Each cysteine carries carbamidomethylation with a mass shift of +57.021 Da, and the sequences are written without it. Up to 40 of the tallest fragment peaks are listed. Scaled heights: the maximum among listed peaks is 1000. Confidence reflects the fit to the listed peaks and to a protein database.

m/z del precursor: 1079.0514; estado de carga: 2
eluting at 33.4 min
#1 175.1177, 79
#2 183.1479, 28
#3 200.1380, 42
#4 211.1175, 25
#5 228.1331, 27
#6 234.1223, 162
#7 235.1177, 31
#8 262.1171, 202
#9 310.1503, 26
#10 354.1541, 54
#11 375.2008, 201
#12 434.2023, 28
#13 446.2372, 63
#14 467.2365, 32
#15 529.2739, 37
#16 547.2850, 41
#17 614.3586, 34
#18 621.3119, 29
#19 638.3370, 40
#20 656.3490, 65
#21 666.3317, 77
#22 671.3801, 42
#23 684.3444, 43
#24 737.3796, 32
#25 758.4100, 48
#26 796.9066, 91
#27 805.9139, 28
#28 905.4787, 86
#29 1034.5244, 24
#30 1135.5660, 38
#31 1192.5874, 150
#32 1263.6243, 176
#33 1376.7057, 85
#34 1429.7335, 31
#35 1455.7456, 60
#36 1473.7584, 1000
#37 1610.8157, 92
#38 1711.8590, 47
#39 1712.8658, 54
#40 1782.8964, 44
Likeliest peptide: NFIATHPIAGTEFSGPSAAIR (prob. 99%)
Calculated monoisotopic mass: 2156.1015 Da
Mass error: -6.1 ppm
Bonds covered: 15 of 20
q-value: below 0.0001
Protein: Prephenate dehydrogenase (Fjoh_0515, A5FML4)
Location: 110-130
Species: Flavobacterium johnsoniae
Measured neutral mass: 2156.088 Da
Labelled peaks: 175.1177 y1 | 234.1223 a2 | 235.1177 internal-HP | 262.1171 b2 | 310.1503 internal-ATH | 375.2008 b3 | 446.2372 b4 | 529.2739 b5-H2O | 547.2850 b5 | 614.3586 y6 | 656.3490 a6 | 666.3317 b6-H2O | 671.3801 y7 | 684.3444 b6 | 737.3796 y15++ | 758.4100 y8 | 796.9066 y16-H2O++ | 805.9139 y16++ | 905.4787 y9 | 1034.5244 y10 | 1135.5660 y11 | 1192.5874 y12 | 1263.6243 y13 | 1376.7057 y14 | 1455.7456 y15-H2O | 1473.7584 y15 | 1610.8157 y16 | 1711.8590 y17 | 1712.8658 y17 isotope | 1782.8964 y18

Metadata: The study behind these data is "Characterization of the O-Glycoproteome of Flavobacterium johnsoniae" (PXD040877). Organism of origin: Flavobacterium johnsoniae UW101. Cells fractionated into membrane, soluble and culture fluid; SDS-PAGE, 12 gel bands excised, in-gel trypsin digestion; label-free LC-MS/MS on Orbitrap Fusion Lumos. Sample details: strain: UW101; material: soluble fraction; extract: SDS-PAGE gel bands, trypsin digest. Protease for the digest: trypsin. Analysis was carried out on Orbitrap Fusion Lumos.